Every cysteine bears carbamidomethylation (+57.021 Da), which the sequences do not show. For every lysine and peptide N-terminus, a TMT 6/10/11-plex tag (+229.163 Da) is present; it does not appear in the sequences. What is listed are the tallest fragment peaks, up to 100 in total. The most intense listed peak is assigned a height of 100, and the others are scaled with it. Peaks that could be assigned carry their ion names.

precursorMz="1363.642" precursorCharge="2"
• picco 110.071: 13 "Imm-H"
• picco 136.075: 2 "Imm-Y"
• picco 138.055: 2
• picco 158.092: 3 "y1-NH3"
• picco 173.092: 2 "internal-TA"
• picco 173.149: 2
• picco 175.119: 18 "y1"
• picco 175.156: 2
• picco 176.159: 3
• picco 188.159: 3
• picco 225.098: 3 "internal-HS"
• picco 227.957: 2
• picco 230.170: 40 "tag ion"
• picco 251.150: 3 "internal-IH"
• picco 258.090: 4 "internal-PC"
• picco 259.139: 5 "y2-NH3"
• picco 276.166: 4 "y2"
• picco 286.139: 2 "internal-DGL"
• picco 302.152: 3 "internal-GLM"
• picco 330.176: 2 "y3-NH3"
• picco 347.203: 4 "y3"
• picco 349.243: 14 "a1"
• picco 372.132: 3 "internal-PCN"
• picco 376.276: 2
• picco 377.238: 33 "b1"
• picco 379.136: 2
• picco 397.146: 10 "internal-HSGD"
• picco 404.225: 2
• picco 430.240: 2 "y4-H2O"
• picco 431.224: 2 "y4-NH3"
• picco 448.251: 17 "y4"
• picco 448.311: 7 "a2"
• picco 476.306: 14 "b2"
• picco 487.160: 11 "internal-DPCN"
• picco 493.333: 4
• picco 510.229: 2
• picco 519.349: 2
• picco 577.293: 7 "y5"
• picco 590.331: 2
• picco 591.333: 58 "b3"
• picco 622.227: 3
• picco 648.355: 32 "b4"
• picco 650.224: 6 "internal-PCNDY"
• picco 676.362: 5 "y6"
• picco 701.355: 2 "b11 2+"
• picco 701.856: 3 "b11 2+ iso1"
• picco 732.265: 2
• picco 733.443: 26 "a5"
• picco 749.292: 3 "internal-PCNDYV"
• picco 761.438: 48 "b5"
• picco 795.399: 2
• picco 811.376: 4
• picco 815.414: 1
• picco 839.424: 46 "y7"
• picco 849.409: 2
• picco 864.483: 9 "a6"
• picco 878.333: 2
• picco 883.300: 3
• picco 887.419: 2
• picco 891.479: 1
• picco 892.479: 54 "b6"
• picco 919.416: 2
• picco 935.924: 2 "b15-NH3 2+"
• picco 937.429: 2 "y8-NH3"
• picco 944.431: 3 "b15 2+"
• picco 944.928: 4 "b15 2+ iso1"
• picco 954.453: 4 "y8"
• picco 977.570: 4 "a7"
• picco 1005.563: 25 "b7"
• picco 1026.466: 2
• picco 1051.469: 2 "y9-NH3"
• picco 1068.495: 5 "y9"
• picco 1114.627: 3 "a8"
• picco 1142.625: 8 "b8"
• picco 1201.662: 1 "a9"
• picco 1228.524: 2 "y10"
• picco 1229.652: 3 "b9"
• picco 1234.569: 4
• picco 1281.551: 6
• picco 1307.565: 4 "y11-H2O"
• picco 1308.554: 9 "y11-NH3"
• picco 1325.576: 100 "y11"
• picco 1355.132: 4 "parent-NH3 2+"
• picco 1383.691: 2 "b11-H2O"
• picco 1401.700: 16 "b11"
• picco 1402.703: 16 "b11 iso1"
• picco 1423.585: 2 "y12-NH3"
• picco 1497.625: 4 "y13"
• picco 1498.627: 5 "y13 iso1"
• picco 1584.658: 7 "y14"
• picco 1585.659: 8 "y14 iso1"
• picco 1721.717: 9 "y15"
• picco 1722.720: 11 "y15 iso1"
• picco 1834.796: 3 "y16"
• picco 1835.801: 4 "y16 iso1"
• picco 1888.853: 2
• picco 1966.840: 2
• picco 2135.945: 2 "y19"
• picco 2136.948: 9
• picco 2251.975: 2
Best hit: FVDGLMIHSGDPCNDYVETATR - confident
Modified residues: only the fixed ones | Molecular formula: C114[13C]4H181N30[15N]O39S2 | Calculated mass: 2725.2679 Da | Intensity explained: 91% | Cleavages seen: 20 of 21 | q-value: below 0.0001 | Measured neutral mass: 2725.269 Da

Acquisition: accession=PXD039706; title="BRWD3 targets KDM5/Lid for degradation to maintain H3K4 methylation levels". Organism(s): Drosophila melanogaster. The sample: material: embryos; time: 18-24 h after egg laying; extract: anti-HA immunoprecipitation; mixed conditions: BRWD3-HA IP and Oregon-R control IP, 3 replicates each. The protease used was trypsin. The instrument was Orbitrap Fusion, and the fragmentation method was HCD.